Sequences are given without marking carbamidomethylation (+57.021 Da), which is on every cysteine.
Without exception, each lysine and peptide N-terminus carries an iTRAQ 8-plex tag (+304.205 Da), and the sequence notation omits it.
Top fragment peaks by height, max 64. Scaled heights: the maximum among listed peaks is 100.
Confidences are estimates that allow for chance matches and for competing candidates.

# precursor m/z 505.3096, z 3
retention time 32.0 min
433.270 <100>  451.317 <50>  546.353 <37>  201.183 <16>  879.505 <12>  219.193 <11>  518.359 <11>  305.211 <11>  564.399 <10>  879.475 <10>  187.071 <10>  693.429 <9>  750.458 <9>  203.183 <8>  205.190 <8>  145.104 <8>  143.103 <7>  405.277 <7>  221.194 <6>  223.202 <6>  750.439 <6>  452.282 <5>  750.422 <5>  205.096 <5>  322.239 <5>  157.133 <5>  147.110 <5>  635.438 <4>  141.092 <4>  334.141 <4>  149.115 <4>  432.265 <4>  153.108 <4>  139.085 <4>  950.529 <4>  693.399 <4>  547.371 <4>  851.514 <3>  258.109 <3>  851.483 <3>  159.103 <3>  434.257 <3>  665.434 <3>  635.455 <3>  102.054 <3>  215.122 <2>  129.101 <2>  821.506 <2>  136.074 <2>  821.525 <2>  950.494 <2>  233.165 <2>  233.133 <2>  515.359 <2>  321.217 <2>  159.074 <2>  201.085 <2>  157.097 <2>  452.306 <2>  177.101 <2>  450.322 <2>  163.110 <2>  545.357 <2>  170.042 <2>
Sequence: QIFGEAIK, probability 99%
Chemical formula: C56[13C]14H116N16[15N]2O18
Mass error: -3.7 ppm
Cleavages seen: 7 of 7
Observed mass: 1512.907 Da
Annotated peaks: 433.27: b(1)+ | 451.32: y(1)+ | 546.35: b(2)+ | 518.36: a(2)+ | 305.21: intact tag | 564.40: y(2)+ | 879.48: b(5)+ | 187.07: int(GE) | 693.43: b(3)+ | 405.28: a(1)+ | 750.44: b(4)+ | 205.10: int(FG) | 635.44: y(3)+ | 334.14: int(FGE) | 950.53: b(6)+ | 547.37: y(2)-NH3+ | 258.11: int(GEA) | 665.43: a(3)+ | 102.05: immonium E | 821.51: y(5)+ | 201.09: int(EA) | 177.10: int(FG-CO)

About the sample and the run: Derived from Felis catus. Sample conditions: time: 7 days post-infection. Digestion: trypsin. These spectra were measured on TripleTOF 5600.